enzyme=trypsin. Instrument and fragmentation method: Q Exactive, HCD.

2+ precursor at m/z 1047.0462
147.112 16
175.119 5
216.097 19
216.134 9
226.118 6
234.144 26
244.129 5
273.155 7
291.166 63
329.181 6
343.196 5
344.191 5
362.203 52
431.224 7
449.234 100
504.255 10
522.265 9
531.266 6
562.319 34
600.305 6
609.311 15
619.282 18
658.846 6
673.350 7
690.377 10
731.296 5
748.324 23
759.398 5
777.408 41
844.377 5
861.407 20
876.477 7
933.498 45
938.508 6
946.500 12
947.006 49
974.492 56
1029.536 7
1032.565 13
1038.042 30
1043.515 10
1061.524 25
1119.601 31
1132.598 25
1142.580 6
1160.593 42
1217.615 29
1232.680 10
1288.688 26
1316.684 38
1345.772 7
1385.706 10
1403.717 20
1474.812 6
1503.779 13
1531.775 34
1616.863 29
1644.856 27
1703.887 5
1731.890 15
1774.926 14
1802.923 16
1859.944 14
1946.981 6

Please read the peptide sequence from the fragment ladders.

The precursor has m/z 1047.0462 and charge 2+, which gives a neutral mass of 2092.078 Da.

y ladder as read from the C-terminus, with water plus a proton (19.018) as the base:
y1 147.112: +128.094 = K
y2 234.144: +87.032 = S
y3 291.166: +57.022 = G
y4 362.203: +71.037 = A
y5 449.234: +87.031 = S
y6 562.319: +113.085 = L/I
y7 690.377: +128.058 = Q
y8 777.408: +87.031 = S
y9 876.477: +99.069 = V
y10 933.498: +57.021 = G
y11 1032.565: +99.067 = V
y12 1119.601: +87.036 = S
y13 1232.680: +113.079 = L/I
y14 1345.772: +113.092 = L/I
y15 1474.812: +129.040 = E
MH+ minus the last y ion: 618.27 = a gap (residues unknown)

b ladder (N-terminus first), start = proton (1.007):
b ion 504.255: +503.248 = a gap (residues unknown)
b ion 619.282: +115.027 = D
b ion 748.324: +129.042 = E
b ion 861.407: +113.083 = L/I
b ion 974.492: +113.085 = L/I
b ion 1061.524: +87.032 = S
b ion 1160.593: +99.069 = V
b ion 1217.615: +57.022 = G
b ion 1316.684: +99.069 = V
b ion 1403.717: +87.033 = S
b ion 1531.775: +128.058 = Q
b ion 1644.856: +113.081 = L/I
b ion 1731.890: +87.034 = S
b ion 1802.923: +71.033 = A
b ion 1859.944: +57.021 = G
b ion 1946.981: +87.037 = S
Difference between MH+ less water and the last b ion: 128.09 = K

What the steps support is [503.248 Da]DELLSVGVSQLSAGSK; they leave the rest open. L stands for leucine or isoleucine, which have the same mass.

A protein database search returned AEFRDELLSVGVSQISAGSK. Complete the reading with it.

- AEFR: calculated 503.249, observed 503.248
Whole peptide: calculated 2092.080 Da, measured 2092.078.

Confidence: near certain
Peaks accounted for: 147.112 [y1]; 234.144 [y2]; 291.166 [y3]; 362.203 [y4]; 449.234 [y5]; 562.319 [y6]; 690.377 [y7]; 777.408 [y8]; 876.477 [y9]; 933.498 [y10]; 1032.565 [y11]; 1119.601 [y12]; 1232.680 [y13]; 1345.772 [y14]; 1474.812 [y15]; 947.006 [y18++]; 504.255 [b4]; 619.282 [b5]; 748.324 [b6]; 861.407 [b7]; 974.492 [b8]; 1061.524 [b9]; 1160.593 [b10]; 1217.615 [b11]; 609.311 [b11++]; 1316.684 [b12]; 658.846 [b12++]; 1403.717 [b13]; 1531.775 [b14]; 1644.856 [b15]; 1731.890 [b16]; 1802.923 [b17]; 1859.944 [b18]; 1946.981 [b19]; 216.134 [y2-H2O]; 273.155 [y3-H2O]; 344.191 [y4-H2O]; 431.224 [y5-H2O]; 673.350 [y7-NH3]; 759.398 [y8-H2O]; 731.296 [b6-NH3]; 844.377 [b7-NH3]; 1043.515 [b9-H2O]; 1142.580 [b10-H2O]; 600.305 [b11-H2O++]; 1385.706 [b13-H2O]; 946.500 [a8]; 1132.598 [a10]; 1288.688 [a12]; 1503.779 [a14]; 1616.863 [a15]; 1703.887 [a16]; 1774.926 [a17]; 1038.042 [precursor-H2O++]; 216.097 [int SQ]; 226.118 [int SVG-H2O]; 244.129 [int SVG]; 329.181 [int SQI]; 343.196 [int SVGV]